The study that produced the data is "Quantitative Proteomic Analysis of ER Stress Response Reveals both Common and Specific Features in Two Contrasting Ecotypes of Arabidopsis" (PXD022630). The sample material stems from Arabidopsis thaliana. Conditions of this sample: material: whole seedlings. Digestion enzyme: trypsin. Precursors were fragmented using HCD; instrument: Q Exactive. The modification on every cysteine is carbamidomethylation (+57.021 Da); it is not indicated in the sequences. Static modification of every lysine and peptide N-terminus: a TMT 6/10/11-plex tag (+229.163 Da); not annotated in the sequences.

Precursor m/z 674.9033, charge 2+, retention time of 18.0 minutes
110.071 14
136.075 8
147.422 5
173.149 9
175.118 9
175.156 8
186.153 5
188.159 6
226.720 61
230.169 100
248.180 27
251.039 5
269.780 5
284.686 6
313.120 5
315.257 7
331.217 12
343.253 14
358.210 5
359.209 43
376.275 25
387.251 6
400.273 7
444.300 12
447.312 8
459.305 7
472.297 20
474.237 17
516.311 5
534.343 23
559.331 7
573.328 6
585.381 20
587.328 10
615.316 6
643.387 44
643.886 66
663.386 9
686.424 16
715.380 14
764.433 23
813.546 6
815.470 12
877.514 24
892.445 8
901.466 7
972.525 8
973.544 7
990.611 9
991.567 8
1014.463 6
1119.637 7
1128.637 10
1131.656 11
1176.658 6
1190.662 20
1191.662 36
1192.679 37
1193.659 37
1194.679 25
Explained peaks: 376.275 is y1 +K | 534.343 is y3 +GT | 663.386 is y4 +E | 764.433 is y5 +T | 877.514 is y6 +L | 990.611 is y7 +I | 359.209 is b1 +E | 472.297 is b2 +I | 585.381 is b3 +L | 686.424 is b4 +T | 815.470 is b5 +E | 973.544 is b7 +GT | 459.305 is y2-18 | 331.217 is a1 | 444.300 is a2 | 230.169 is cleaved tag
Rank 1: EILTEGTK (99%)
Modified residues: only the fixed ones
Calculated monoisotopic mass: 1347.8015 Da
Matched intensity: 37%
Bonds covered: 6 of 7
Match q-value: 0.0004
Measured neutral mass: 1347.792 Da
Order not fixed by the main ion series: G6-T7